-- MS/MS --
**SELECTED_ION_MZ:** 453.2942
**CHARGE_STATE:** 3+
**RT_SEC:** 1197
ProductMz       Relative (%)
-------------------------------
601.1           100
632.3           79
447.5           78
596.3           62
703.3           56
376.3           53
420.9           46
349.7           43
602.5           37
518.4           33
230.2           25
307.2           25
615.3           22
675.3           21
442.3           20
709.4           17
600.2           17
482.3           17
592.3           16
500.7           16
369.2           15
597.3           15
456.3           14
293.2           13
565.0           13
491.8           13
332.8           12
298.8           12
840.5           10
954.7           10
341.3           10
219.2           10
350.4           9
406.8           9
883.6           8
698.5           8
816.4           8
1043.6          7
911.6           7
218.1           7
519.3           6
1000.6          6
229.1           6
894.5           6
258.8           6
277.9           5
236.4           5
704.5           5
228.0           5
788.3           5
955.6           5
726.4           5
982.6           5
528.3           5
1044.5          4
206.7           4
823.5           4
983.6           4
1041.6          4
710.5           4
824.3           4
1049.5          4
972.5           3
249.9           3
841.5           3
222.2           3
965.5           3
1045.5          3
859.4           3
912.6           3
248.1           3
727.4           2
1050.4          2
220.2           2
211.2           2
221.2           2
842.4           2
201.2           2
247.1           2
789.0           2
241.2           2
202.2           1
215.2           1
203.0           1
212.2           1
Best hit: (+229.16)-RLNINAAK(+229.16)
Reliability: 90%
Alternatives: (+229.16)-QRALAAAAK(+229.16) - 5%
The evidence is split between these peptides.
PTMs: a TMT 6/10/11-plex tag on the N-terminus and a TMT 6/10/11-plex tag on K8
Molecular formula: C54[13C]8H110N16[15N]2O15
Calculated monoisotopic mass: 1356.8607 Da
Precursor error: +0.0 ppm
Share of listed intensity explained: 35%
Residues whose order the peaks leave open: none
Labelled peaks, taking the likeliest candidate: 632.3 [y4] | 596.3 [b3-NH3] | 376.3 [y1] | 420.9 [b5^2] | 518.4 [y3] | 307.2 [b3^2] | 482.3 [b2-NH3] | 597.3 [b3-NH3 13C] | 456.3 [b6^2] | 491.8 [b7^2] | 840.5 [b5] | 911.6 [b6] | 519.3 [y3 13C] | 726.4 [b4] | 982.6 [b7] | 972.5 [y7] | 841.5 [b5 13C] | 859.4 [y6] | 912.6 [b6 13C] | 727.4 [b4 13C]

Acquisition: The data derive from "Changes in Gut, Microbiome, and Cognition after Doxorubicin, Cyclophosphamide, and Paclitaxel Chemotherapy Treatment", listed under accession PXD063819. Sampled organism(s): Mus musculus. Protein digestion was performed with trypsin. Mass spectrometer used: Orbitrap Eclipse. Fragment masses are of low resolution, good to about 0.5 m/z.